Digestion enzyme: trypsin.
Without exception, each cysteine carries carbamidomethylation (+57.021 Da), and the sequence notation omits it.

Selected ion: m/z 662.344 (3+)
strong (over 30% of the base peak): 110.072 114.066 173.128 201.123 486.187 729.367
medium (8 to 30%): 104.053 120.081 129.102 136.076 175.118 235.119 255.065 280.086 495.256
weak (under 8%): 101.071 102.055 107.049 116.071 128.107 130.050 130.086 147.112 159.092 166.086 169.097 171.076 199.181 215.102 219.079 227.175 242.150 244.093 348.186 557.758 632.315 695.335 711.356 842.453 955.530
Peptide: SIVDMNEGALLLPHFNSK
Estimated probability: 0.90
Close rivals: none in contention
Mods: none
Backbone bonds with an ion: 8 of 17
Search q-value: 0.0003
Neutral mass: 1984.010 Da
Specificity: one end was not made by the enzyme
Residues whose order the peaks leave open: S1-I2, V3-L10, N16-S17
Peak assignments: 147.112 (y1 +K) | 348.186 (y3 +NS) | 495.256 (y4 +F) | 632.315 (y5 +H) | 729.367 (y6 +P) | 842.453 (y7 +L) | 955.530 (y8 +L) | 201.123 (b2 +SI) | 129.102 (y1-H2O) | 130.086 (y1-NH3) | 166.086 (y3-NH3^2+) | 711.356 (y6-H2O) | 173.128 (a2) | 199.181 (internal-LL-CO) | 215.102 (internal-VD) | 227.175 (internal-LL) | 235.119 (internal-PH) | 242.150 (internal-GAL) | 244.093 (internal-NE) | 102.055 (immonium E) | 104.053 (immonium M) | 110.072 (immonium H) | 120.081 (immonium F)